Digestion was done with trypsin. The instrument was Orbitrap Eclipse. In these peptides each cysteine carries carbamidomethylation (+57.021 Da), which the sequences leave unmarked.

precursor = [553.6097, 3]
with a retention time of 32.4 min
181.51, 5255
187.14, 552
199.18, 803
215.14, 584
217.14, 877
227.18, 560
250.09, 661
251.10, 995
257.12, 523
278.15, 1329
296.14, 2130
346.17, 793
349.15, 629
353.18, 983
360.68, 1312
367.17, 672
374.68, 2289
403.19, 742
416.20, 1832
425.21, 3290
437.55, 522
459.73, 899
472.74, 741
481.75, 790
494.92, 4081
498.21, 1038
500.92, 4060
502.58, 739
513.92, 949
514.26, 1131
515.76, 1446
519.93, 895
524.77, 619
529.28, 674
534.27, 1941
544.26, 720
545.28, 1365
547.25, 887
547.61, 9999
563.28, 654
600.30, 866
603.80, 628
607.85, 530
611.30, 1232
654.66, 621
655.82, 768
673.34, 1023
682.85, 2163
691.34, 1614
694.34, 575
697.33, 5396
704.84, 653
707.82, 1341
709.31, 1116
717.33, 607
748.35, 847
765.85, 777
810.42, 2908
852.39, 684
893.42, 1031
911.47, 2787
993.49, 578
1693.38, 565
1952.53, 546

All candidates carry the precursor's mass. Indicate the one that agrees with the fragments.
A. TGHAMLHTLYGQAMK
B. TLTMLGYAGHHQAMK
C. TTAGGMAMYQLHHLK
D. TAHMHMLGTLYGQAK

Option A, TGHAMLHTLYGQAMK.

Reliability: 99%
Peak labels: 278.15 is y(2) +MK, 534.27 is y(5) +GQA, 697.33 is y(6) +Y, 810.42 is y(7) +L, 911.47 is y(8) +T, 524.77 is y(9)++ +H, 500.92 is y(13)+++, 519.93 is y(14)+++ +G, 296.14 is b(3) +TGH, 367.17 is b(4) +A, 498.21 is b(5) +M, 611.30 is b(6) +L, 748.35 is b(7) +H, 374.68 is b(7)++, 425.21 is b(8)++ +T, 481.75 is b(9)++ +L, 563.28 is b(10)++ +Y, 655.82 is b(12)++ +GQ, 691.34 is b(13)++ +A, 515.76 is y(9)-H2O++, 673.34 is y(12)-H2O++, 416.20 is b(8)-H2O++, 472.74 is b(9)-H2O++, 547.61 is precursor-H2O+++, 187.14 is internal TL-CO, 215.14 is internal TL, 257.12 is internal GQA, 349.15 is internal YGQ